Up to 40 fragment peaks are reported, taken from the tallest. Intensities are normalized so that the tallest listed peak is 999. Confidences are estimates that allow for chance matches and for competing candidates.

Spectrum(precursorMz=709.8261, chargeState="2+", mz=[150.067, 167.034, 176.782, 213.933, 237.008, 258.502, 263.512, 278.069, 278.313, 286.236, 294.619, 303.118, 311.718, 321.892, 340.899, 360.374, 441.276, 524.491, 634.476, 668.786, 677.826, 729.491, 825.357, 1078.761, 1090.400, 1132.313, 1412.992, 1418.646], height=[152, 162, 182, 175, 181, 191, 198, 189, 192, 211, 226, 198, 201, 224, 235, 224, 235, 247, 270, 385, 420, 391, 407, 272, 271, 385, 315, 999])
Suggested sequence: TNQHLGSGQSSM(ox)R
P(correct): 60%
What each peak is: 677.826: p-CH4SO(2+); 825.357: y8; 1418.646: p

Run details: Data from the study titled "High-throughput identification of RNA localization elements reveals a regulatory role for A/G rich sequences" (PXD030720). The sample was taken from Mus musculus. Experimental condition: material: RNA pull-down eluate from differentiated neuronal cell lysate; extract: desthiobiotinylated RNA affinity purification. Enzymatic digestion was performed using trypsin. Acquired on Q Exactive HF. Note that fragments of known charge are reported as if singly charged.